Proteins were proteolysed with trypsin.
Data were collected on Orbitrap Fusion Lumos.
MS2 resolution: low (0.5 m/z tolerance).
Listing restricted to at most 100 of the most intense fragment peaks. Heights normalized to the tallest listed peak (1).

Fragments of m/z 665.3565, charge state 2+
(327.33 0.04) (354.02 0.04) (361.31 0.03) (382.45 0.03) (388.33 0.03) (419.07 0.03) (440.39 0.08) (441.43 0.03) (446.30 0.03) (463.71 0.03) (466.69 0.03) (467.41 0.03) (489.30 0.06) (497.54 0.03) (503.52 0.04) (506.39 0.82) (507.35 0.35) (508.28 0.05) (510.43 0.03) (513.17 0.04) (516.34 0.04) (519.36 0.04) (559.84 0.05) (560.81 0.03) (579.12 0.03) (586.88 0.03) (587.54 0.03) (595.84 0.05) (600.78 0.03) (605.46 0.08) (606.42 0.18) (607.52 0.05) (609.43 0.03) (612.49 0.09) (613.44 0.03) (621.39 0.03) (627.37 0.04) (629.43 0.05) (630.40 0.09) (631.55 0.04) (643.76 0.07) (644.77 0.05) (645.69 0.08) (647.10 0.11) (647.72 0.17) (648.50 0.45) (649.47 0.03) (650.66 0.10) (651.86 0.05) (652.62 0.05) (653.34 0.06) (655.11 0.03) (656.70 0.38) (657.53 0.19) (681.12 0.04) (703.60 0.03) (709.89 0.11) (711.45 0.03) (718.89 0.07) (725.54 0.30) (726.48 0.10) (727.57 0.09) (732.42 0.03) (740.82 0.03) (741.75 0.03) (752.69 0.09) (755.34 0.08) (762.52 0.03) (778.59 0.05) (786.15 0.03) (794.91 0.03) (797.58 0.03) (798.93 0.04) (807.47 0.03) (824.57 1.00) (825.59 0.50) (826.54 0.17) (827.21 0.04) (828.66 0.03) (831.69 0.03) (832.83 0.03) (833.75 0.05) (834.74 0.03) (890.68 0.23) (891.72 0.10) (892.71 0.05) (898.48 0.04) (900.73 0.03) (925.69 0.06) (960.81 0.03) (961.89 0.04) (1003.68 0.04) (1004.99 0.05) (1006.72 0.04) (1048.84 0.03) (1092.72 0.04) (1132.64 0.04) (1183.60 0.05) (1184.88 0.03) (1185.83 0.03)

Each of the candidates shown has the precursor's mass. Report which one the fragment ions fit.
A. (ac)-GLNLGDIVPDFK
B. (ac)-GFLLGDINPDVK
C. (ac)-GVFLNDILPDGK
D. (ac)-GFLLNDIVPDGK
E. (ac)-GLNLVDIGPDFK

A - (ac)-GLNLGDIVPDFK. Number of matched b and y ions: 13 for A, 3 for B, 1 for C, 2 for D and 7 for E.

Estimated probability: 0.99
Matched peaks: {"824.57": "b8", "506.39": "y4", "825.59": "b8 isotope", "656.70": "p-18^2", "507.35": "y4 isotope", "725.54": "b7", "890.68": "y8", "891.72": "y8 isotope", "726.48": "b7 isotope", "612.49": "b6", "605.46": "y5", "440.39": "b4", "327.33": "b3", "1003.68": "y9", "613.44": "b6 isotope"}